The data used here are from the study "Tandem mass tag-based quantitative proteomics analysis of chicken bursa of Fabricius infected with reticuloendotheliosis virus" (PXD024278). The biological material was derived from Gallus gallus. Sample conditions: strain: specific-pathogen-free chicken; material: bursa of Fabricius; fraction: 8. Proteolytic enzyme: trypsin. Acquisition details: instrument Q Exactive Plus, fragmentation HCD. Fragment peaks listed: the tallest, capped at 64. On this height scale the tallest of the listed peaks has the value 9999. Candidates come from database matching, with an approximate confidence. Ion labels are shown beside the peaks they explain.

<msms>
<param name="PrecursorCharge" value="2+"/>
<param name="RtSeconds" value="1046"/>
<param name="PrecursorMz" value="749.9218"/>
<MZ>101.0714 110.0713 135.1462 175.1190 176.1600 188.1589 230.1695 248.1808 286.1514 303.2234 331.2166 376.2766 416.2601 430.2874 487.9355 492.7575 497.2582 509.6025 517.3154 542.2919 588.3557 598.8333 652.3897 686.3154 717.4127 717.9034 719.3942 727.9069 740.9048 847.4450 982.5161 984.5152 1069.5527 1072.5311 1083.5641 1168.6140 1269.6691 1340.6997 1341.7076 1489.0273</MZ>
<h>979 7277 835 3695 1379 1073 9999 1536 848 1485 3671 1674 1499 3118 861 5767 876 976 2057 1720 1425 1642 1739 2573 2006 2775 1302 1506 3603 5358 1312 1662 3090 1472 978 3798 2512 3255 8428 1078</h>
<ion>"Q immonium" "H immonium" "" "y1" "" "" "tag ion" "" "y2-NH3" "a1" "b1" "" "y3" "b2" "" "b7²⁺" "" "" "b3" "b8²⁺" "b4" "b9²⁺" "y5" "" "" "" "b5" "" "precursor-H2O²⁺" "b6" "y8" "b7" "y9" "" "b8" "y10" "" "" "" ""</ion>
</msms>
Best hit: (+229.16)-TVSAMQHVLQR
Probability correct: 0.99
Mass error: +0.1 ppm; Cleavages seen: 10 of 10; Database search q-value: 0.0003; Source protein: Pyridoxal kinase (PDXK, A0A8V0YBU4)